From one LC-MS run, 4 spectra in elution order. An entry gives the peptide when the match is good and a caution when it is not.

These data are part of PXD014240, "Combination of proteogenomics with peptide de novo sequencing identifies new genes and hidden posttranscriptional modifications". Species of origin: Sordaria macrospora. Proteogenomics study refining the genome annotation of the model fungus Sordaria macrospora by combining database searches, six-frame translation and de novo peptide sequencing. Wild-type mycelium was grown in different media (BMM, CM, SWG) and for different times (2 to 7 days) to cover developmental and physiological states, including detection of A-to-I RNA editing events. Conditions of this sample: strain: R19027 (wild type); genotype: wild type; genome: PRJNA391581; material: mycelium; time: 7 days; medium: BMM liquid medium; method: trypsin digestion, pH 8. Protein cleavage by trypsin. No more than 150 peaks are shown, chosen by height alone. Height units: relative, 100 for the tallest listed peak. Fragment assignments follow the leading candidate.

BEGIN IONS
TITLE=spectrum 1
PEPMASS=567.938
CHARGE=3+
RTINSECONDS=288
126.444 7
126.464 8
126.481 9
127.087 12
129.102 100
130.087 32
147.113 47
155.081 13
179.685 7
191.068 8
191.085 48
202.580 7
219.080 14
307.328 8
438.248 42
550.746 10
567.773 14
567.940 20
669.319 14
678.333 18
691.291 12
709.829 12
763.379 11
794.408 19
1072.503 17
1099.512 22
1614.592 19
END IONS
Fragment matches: y1-H2O at 129.10 | a2 at 191.09 | y1 at 147.11 | y4 at 438.25 | y1-NH3 at 130.09 | y11 at 1099.51 | prec^3 at 567.94 | y8 at 794.41 | y14^2 at 678.33 | b2 at 219.08 | y14-H2O^2 at 669.32 | b2-CH4SO at 155.08 | b15^2 at 709.83
Assignment: M[Oxidation]AQGAKPGEGGELPGHK with a sodium ion in place of a proton (+21.982 Da) (unlocalised)
Certainty: 40%
Alternatives: none of these (prob. 60%)

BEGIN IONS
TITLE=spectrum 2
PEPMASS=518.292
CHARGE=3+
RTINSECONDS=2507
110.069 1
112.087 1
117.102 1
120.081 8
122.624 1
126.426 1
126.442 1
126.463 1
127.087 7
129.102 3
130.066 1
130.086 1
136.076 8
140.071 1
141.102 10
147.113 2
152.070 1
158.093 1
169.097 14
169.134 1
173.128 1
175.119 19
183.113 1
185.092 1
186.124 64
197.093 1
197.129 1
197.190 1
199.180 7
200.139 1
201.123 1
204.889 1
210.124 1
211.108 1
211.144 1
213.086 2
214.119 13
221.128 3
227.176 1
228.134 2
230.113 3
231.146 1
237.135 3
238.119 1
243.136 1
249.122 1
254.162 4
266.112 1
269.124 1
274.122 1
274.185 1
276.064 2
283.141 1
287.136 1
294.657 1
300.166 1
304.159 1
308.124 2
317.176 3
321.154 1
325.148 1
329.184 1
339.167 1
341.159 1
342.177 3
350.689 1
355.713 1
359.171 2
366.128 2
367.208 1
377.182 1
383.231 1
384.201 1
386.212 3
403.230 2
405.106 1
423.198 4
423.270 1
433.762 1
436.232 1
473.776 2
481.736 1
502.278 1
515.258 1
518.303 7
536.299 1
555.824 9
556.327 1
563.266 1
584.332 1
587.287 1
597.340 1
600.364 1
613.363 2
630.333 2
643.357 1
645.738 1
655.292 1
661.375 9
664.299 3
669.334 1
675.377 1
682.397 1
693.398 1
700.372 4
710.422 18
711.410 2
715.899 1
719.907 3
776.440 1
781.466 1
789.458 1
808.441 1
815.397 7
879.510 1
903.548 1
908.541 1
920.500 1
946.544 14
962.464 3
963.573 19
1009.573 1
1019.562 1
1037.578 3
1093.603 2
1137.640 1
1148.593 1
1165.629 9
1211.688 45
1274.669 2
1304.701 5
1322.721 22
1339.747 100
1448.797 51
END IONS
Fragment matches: y11 at 1339.75 | a2 at 186.12 | y10 at 1211.69 | y11-NH3 at 1322.72 | y8 at 963.57 | y1 at 175.12 | y6 at 710.42 | y8-NH3 at 946.54 | b2 at 214.12 | y11-H2O^2 at 661.38 | y9^2 at 555.82 | Imm-F at 120.08 | int. PR at 254.16 | int. TF-CO at 221.13 | int. QT at 230.11 | y12^2 at 719.91 | b3 at 342.18 | y8-NH3^2 at 473.78 | y5 at 613.36 | int. VQ at 228.13 | int. QTF-H2O at 359.17 | y3 at 403.23 | int. TFPR at 502.28 | y2-NH3 at 287.14 | y1-NH3 at 158.09 | y9^2 iso1 at 556.33 | b6-H2O at 669.33 | int. VQ-CO at 200.14 | y6-NH3 at 693.40 | Imm-R-NH3 at 112.09 | int. TF at 249.12 | y7^2 at 433.76 | int. QTF at 377.18 | y10-H2O^2 at 597.34 | y6^2 at 355.71 | y2 at 304.16 | b2-NH3 at 197.09 | b3-NH3 at 325.15 | int. VQT at 329.18 | int. PL at 211.14
Assignment: NVQTFPRPPLVER
Certainty: 99%
Protein: DUF427 domain-containing protein (SMACR_06858, A0A8S8ZPK4); Organism: Sordaria macrospora; Cleavage: one end was not made by the enzyme; Residues whose order the peaks leave open: P9-L10

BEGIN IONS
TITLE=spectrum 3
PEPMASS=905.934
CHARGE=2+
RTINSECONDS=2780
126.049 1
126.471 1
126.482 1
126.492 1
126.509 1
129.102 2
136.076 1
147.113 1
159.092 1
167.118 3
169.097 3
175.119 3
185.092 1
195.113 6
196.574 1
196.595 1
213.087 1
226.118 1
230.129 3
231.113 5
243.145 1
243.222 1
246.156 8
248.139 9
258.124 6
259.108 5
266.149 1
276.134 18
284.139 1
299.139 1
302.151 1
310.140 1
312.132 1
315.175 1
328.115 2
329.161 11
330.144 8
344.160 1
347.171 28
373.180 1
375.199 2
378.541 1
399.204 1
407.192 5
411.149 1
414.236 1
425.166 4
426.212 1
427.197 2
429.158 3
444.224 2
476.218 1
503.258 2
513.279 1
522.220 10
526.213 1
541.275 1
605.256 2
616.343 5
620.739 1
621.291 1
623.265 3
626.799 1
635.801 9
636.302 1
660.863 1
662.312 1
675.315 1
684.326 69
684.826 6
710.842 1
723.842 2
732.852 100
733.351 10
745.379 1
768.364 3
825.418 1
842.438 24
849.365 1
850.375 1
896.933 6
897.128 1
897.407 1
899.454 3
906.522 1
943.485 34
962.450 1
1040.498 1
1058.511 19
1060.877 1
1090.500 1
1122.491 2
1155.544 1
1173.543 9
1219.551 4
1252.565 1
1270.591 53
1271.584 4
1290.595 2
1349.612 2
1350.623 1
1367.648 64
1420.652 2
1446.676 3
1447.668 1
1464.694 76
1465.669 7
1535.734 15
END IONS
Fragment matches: y13^2 at 732.85 | y13 at 1464.69 | y12^2 at 684.33 | y12 at 1367.65 | y11 at 1270.59 | y8 at 943.49 | b3 at 347.17 | y7 at 842.44 | y9 at 1058.51 | b2 at 276.13 | y14 at 1535.73 | b3-H2O at 329.16 | y13^2 iso1 at 733.35 | int. PPPDD at 522.22 | y11^2 at 635.80 | y10 at 1173.54 | a2 at 248.14 | y2 at 246.16 | b3-NH3 at 330.14 | prec-H2O^2 at 896.93 | b2-H2O at 258.12 | int. PP at 195.11 | y12^2 iso1 at 684.83 | y5 at 616.34 | int. PPPD at 407.19 | b2-NH3 at 259.11 | y11 iso1 at 1271.58 | int. PPDD at 425.17 | y1 at 175.12 | int. AP at 169.10 | y14^2 at 768.36 | y13-H2O at 1446.68 | int. PP-CO at 167.12 | int. PDDT at 429.16 | int. PPPDDT at 623.27 | y4 at 503.26 | b4 at 444.22 | y3 at 375.20 | b4-NH3 at 427.20 | y13-H2O^2 at 723.84 | int. PDD at 328.12 | b12-H2O at 1290.60 | y12-H2O^2 at 675.32 | int. PD at 213.09 | y9-H2O at 1040.50 | y13-H2O iso1 at 1447.67 | b5 at 541.28 | y11-H2O^2 at 626.80 | int. PPDDT at 526.21 | int. PPD at 310.14 | y11^2 iso1 at 636.30 | y7-NH3 at 825.42 | y6 at 745.38 | int. APP at 266.15 | b4-H2O at 426.21 | a5 at 513.28 | int. PD-CO at 185.09
Assignment: QFAPPPDDTPELQEAR
Certainty: 99%
Protein: Vacuolar protein sorting-associated protein 17 (SMACR_07366, A0A8S8ZS11); Organism: Sordaria macrospora; Residues whose order the peaks leave open: Q1-F2

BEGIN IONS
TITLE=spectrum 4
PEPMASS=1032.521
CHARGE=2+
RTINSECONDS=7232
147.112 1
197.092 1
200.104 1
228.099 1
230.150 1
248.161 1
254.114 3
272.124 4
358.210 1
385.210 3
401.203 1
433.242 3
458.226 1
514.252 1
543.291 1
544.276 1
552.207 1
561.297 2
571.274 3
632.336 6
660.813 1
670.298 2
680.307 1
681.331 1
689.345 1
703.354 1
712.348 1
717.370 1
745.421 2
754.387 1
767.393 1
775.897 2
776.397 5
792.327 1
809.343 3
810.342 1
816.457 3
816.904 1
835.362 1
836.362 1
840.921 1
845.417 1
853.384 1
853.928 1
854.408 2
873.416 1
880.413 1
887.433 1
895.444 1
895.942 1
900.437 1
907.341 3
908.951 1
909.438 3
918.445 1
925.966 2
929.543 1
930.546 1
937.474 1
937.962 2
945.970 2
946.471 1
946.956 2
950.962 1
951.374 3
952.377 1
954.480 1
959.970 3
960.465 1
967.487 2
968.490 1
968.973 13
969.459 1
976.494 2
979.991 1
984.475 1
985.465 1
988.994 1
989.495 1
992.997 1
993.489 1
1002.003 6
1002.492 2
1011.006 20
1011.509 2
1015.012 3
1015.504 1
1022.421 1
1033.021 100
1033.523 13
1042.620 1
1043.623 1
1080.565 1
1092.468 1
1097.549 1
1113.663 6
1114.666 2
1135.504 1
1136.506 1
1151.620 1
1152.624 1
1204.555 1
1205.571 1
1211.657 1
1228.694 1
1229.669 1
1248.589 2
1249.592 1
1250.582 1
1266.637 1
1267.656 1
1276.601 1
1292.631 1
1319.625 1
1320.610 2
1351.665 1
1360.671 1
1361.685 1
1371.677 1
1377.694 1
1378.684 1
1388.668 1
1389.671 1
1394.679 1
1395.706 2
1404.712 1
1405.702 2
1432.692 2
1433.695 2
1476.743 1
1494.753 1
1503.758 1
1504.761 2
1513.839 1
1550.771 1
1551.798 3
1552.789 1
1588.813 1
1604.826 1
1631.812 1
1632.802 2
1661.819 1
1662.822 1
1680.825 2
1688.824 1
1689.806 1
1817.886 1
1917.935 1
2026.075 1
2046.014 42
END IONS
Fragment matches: y6 at 632.34 | y11 at 1113.66 | y4 at 433.24 | y8 at 816.46 | b9 at 951.37 | b12 at 1248.59 | y7 at 745.42 | y5 at 561.30 | y11 iso1 at 1114.67 | b15 iso1 at 1504.76 | y2 at 248.16 | y9 at 929.54 | y10 at 1042.62 | b11 at 1135.50 | y12-NH3 at 1211.66 | b15 at 1503.76 | b9 iso1 at 952.38 | y5-NH3 at 544.28 | b17 at 1688.82 | b5 at 552.21 | b12 iso1 at 1249.59 | b8 at 836.36 | y3-H2O at 358.21 | y10 iso1 at 1043.62 | b19 at 1917.94 | b13 at 1319.63 | y9 iso1 at 930.55 | b10 at 1022.42 | b16 at 1631.81 | y5-H2O at 543.29 | y2-H2O at 230.15 | y1 at 147.11 | y12 at 1228.69 | b11 iso1 at 1136.51
Assignment: AT[Phospho]GLEGVQDALLAIAQGQTK
Certainty: 50%
Alternatives: none of these (prob. 50%)